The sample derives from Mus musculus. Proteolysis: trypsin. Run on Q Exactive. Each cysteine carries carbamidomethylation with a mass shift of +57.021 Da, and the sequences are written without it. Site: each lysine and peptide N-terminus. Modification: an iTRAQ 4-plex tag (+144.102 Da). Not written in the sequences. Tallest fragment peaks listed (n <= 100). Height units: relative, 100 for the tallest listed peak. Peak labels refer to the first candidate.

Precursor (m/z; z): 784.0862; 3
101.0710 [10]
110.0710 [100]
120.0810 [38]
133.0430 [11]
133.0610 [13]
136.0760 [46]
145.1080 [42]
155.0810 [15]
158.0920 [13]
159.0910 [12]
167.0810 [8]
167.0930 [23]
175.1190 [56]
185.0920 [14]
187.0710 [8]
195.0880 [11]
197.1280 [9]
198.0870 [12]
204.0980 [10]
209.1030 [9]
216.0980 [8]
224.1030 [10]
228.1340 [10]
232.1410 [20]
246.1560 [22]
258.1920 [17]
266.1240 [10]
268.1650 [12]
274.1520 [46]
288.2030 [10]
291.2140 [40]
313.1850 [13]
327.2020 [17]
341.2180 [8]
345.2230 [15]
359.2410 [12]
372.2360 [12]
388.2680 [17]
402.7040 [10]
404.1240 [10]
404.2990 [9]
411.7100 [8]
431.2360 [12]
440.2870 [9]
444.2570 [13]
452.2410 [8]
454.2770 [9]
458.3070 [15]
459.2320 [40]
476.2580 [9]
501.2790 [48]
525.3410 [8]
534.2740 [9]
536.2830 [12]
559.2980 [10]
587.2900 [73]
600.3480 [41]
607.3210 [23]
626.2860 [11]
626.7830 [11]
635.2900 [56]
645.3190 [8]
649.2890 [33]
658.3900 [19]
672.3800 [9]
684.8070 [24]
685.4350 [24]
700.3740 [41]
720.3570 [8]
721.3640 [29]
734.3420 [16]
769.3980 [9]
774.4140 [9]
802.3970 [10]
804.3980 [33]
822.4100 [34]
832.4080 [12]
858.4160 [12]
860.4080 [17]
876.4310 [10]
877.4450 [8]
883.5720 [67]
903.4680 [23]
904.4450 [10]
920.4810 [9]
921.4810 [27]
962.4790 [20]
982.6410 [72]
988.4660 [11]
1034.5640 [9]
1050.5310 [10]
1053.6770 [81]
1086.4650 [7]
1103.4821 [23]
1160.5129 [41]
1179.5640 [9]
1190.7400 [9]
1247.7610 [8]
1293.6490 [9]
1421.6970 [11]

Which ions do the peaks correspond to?
y1 = 175.1190; y2 = 232.1410; y3 = 345.2230; y4 = 458.3070; y6 = 685.4350; y8 = 883.5720; y9 = 982.6410; y10 = 1053.6770; y11 = 1190.7400; y12 = 1247.7610; b1 = 274.1520; b3 = 459.2320; b4 = 587.2900; b5 = 700.3740; b6 = 860.4080; b7 = 988.4660; b8 = 1103.4821; b9 = 1160.5129; b10^2 = 649.2890; b11^2 = 684.8070; b12^2 = 734.3420; y1-NH3 = 158.0920; b8-NH3 = 1086.4650; a1 = 246.1560; a3 = 431.2360; a4 = 559.2980; a5 = 672.3800; a6 = 832.4080; int GH-CO = 167.0930; int GH = 195.0880; int HA = 209.1030; int NI = 228.1340; int GHA = 266.1240; int VVN = 313.1850; int VNI = 327.2020; int NIL = 341.2180; int CQD = 404.1240; int VNIL = 440.2870; Imm-Q = 101.0710; Imm-H = 110.0710; Imm-C(cam) = 133.0430; tag ion = 145.1080

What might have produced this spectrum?
1) EGQQLCQDGHAVVVNILIGR | near certain

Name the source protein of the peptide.
2-hydroxyacyl-CoA lyase 2 (Ilvbl, Q8BU33), residues 603 to 622.

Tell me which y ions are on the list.
y1, y2, y3, y4, y6, y8, y9, y10, y11 and y12.

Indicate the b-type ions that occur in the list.
b1, b3, b4, b5, b6, b7, b8, b9, b10, b11 and b12.